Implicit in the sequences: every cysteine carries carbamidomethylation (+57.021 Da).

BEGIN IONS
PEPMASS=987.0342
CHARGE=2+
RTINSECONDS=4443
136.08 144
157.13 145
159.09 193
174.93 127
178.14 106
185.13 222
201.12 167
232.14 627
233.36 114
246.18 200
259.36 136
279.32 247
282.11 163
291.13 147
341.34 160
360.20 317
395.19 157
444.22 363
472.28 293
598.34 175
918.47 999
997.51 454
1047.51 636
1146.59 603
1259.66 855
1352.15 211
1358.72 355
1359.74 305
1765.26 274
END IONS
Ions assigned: y2 = 232.14 | y4 = 444.22 | y8 = 918.47 | y9 = 1047.51 | y10 = 1146.59 | y11 = 1259.66 | y12 = 1358.72 | b2 = 185.13 | a2 = 157.13 | TV internal = 201.12 | immonium Y = 136.08
Sequence: LALDTTVLVEPYTLPDGR
Estimated confidence: fairly confident
Close rivals: none in contention
Modified residues: none
Elemental formula: C89H145N21O29
Monoisotopic mass: 1972.0517 Da
Intensity explained: 58%
Backbone bonds with an ion: 8 of 17
From protein: Actin-related protein 2 (RRG08_062052, A0AAE0Y5G3)
Residues: 284-301
Organism: Elysia crispata
Precursor neutral mass: 1972.054 Da
Order not fixed by the main ion series: L1-A2, L3-T6, P11-L14, P15-D16, G17-R18

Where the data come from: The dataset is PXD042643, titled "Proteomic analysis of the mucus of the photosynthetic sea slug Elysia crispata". The biological source of the sample is Elysia crispata. The sample: material: mucus; time: adult. Protease: trypsin. Data were collected with HCD fragmentation on Q Exactive.